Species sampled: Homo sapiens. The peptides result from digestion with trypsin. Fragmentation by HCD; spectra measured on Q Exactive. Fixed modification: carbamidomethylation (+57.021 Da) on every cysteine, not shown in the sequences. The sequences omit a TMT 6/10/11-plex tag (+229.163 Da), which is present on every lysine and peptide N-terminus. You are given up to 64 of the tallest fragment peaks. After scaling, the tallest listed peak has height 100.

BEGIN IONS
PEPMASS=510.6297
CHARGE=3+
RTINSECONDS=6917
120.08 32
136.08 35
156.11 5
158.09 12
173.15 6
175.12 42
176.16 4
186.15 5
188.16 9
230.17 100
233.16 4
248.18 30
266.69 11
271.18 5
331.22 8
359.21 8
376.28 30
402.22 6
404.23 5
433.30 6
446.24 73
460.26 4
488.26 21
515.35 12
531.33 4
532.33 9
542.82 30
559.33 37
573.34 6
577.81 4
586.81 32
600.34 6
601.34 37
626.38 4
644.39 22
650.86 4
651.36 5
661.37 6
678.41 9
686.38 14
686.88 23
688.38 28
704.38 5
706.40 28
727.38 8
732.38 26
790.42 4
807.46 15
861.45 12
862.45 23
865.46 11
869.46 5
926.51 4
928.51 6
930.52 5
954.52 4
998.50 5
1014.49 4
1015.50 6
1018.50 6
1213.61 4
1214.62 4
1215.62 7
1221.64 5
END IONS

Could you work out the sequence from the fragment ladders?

The precursor ion at m/z 510.6297 carries charge 3+, so its neutral mass is 1528.867 Da.

b ladder from the N-terminus, baseline proton = 1.007:
b1 331.22: +330.21 = T with the terminal +229.16
b2 446.24: +115.02 = D
b3 559.33: +113.09 = L/I
b4 706.40: +147.07 = F
b5 869.46: +163.06 = Y
b6 998.50: +129.04 = E
What remains between the final b ion and the whole peptide (MH+, less water)? 513.36 = a gap (could be K(+229.16) + R, in either order)

The steps fix TDLFYE{513.36}, where a mass stands for residues that they leave open. Each L may be isoleucine.

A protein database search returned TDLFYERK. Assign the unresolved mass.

RK[TMT6plex] weighs 513.359, for the gap of 513.36.
Whole peptide: calculated 1528.866 Da, measured 1528.867.

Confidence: 99%
Ions assigned: 376.28 [y1], 266.69 [y2(2+)], 542.82 [y6(2+)], 600.34 [y7(2+)], 331.22 [b1], 446.24 [b2], 559.33 [b3], 706.40 [b4], 869.46 [b5], 998.50 [b6], 577.81 [b7(2+)], 515.35 [y2-17], 644.39 [y3-17], 807.46 [y4-17], 404.23 [y4-17(2+)], 954.52 [y5-17], 688.38 [b4-18], 531.33 [a3], 120.08 [immonium F], 136.08 [immonium Y], 230.17 [cleaved tag]